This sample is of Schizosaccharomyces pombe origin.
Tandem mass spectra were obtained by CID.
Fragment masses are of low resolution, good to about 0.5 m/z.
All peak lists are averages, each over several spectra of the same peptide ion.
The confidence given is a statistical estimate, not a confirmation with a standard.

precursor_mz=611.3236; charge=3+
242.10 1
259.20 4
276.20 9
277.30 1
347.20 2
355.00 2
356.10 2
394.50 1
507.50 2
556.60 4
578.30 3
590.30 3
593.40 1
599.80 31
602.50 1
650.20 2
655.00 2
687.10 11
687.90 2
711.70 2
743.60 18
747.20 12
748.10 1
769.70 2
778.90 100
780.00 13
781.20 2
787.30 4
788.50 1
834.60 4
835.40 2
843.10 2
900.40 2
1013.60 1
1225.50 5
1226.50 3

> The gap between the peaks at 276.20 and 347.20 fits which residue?
Gap: 71.00 | Match: alanine (A) | Residue mass: 71.04

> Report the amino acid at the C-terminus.
That is lysine (K).

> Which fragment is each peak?
y5+ 650.20, y6+ 787.30, y7+ 900.40, y8++ 507.50, y10+ 1225.50, y12++ 743.60, y13++ 778.90, b2+ 276.20, b3+ 347.20, b2-NH3+ 259.20, b5-NH3+ 590.30, y11++ or b6-NH3+ 687.10, y10+ iso1 1226.50

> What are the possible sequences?
FQALM(+15.99)PDILHWFGIK
Posterior probability: 0.99

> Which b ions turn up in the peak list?
b2 and b3.

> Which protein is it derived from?
Uracil-regulated protein 1 (urg1, Q9US41), residues 356 to 370.

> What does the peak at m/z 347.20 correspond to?
m/z 347.20 is assigned as b3+, that is, the first 3 residues (FQA), charge 1+.